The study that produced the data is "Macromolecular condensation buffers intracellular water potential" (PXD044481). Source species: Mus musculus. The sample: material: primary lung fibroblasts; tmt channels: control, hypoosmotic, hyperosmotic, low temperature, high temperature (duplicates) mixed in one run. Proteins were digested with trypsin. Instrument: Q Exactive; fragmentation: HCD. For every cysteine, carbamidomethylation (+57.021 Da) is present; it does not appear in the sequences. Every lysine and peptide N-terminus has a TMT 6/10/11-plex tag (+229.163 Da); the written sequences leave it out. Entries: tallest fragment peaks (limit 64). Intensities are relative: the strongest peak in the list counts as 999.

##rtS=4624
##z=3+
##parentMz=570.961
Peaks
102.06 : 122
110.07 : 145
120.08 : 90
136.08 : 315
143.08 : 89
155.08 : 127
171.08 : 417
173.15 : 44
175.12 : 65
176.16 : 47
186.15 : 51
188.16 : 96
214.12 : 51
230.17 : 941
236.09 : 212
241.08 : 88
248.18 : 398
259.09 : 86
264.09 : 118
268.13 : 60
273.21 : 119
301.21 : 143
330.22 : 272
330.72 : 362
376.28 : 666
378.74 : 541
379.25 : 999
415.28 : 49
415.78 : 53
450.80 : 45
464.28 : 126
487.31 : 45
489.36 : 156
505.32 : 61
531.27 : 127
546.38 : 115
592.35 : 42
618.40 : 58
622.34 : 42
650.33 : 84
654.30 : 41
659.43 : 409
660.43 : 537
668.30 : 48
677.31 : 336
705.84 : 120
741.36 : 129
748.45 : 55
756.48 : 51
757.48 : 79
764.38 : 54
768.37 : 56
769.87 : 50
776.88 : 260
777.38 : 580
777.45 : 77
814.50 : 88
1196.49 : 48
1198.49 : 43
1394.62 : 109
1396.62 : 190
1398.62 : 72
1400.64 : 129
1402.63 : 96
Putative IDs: no reliable match